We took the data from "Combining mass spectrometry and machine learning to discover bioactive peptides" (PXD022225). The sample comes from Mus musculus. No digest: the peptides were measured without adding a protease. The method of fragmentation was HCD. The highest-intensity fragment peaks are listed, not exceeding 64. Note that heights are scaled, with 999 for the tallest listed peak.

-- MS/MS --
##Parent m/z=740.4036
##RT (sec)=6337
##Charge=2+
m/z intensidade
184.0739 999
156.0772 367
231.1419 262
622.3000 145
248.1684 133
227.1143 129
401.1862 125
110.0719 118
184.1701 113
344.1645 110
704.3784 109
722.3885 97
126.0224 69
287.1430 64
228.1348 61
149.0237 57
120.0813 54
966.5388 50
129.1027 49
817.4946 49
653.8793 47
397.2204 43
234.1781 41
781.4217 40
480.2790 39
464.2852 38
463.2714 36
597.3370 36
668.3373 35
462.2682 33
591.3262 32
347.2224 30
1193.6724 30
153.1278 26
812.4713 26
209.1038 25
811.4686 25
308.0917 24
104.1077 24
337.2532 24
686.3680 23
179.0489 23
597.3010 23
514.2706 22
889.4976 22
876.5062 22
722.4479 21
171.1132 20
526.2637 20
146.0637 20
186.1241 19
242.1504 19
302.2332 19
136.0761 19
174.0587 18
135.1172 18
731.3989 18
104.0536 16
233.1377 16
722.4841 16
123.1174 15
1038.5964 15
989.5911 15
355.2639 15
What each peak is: y(1) 156.0772 | y(2) 227.1143 | y(4) 397.2204 | y(5) 526.2637 | y(6) 597.3010 | y(7) 668.3373 | y(8) 781.4217 | y(10) 966.5388 | y(13) 1193.6724 | y(13)^2 597.3370 | y(14)^2 653.8793 | b(1) 174.0587 | b(2) 287.1430 | b(3) 344.1645 | b(4) 401.1862 | b(5) 514.2706 | b(8) 812.4713 | y(2)-H2O 209.1038 | a(1) 146.0637 | parent-H2O^2 731.3989 | LGG internal 228.1348 | GLA internal 242.1504 | immonium M 104.0536 | immonium H 110.0719
Likeliest peptide: (+42.01)-MLGGLGKLAAEGLAH 99%
Formula: C65H110N18O19S; Theoretical neutral mass: 1478.7915 Da; Precursor mass error: +0.8 ppm; Explained intensity: 34%; Cleavages seen: 12 of 14; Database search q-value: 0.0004; Stretches of unproven order: G6-K7, G12-L13